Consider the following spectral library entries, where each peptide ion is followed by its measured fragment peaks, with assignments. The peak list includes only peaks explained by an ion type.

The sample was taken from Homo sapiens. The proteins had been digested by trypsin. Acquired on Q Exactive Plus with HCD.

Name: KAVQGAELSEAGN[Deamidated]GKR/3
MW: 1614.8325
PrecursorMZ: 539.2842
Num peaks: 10
141.102 7 b3-H2O²⁺
175.119 100 y1
360.236 42 y3
475.262 12 y4
532.284 66 y5
603.317 56 y6
684.367 55 b7
732.357 15 y7
797.445 10 b8
819.391 28 y8
Probability: 98%

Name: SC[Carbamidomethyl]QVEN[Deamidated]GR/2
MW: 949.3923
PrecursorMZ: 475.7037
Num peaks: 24
84.045 14 imm. E-H2O
101.071 68 imm. Q
133.043 7 imm. C(cam)
175.120 15 y1
200.140 7 int QV-CO
220.075 33 a2
228.135 9 int QV
229.603 4 y4-H2O²⁺
232.140 100 y2
248.070 82 b2
289.097 9 int C[Carbamidomethyl]Q
343.166 22 y6-H2O²⁺
347.168 54 y3
376.129 26 b3
423.178 4 y7-H2O²⁺
423.673 16 y7-NH3²⁺
432.190 8 y7²⁺
458.201 9 y4-H2O
467.192 3 prec-NH3²⁺
557.268 7 y5-H2O
575.279 67 y5
685.328 11 y6-H2O
686.316 34 y6-NH3
703.338 87 y6
Probability: 99%

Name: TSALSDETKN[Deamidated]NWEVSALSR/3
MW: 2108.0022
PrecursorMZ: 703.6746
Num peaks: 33
157.133 16 int AL-CO
159.091 30 imm. W
161.092 38 a2
171.076 74 b2-H2O
173.128 7 int LS-CO
175.118 22 y1
185.129 6 int AL
189.087 38 b2
201.123 13 int LS
230.150 8 int TK
242.114 100 b3-H2O
260.124 58 b3
262.151 15 y2
345.213 13 a4
355.197 6 b4-H2O
373.209 12 b4
375.234 11 y3
446.271 16 y4
533.305 68 y5
580.272 6 y10-NH3²⁺
632.370 65 y6
652.833 7 y11²⁺
761.417 37 y7
767.887 6 y13²⁺
860.403 19 y15-NH3²⁺
868.912 62 y15²⁺
925.451 20 y16²⁺
947.485 17 y8
960.963 28 y17²⁺
1004.490 6 y18²⁺
1061.531 16 y9
1162.520 6 b11
1176.565 45 y10
Probability: 90%
Lower-ranked matches: TSALSDETKNN[Deamidated]WEVSALSR - 5%

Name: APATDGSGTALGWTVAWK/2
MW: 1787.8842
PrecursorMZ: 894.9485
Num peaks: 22
129.102 12 y1-H2O
130.086 9 y1-NH3
141.102 64 a2
147.112 19 y1
159.091 59 imm. W
169.097 100 b2
240.133 47 b3
270.143 9 int PAT
333.192 60 y2
341.181 31 b4
385.171 19 int PATD
404.229 49 y3
456.210 17 b5
503.301 10 y4
604.339 38 y5
847.449 33 y7
886.441 18 prec-NH3²⁺
960.526 16 y8
1031.574 13 y9
1032.575 16 y9+i
1132.628 16 y10
1189.636 33 y11
Probability: 99%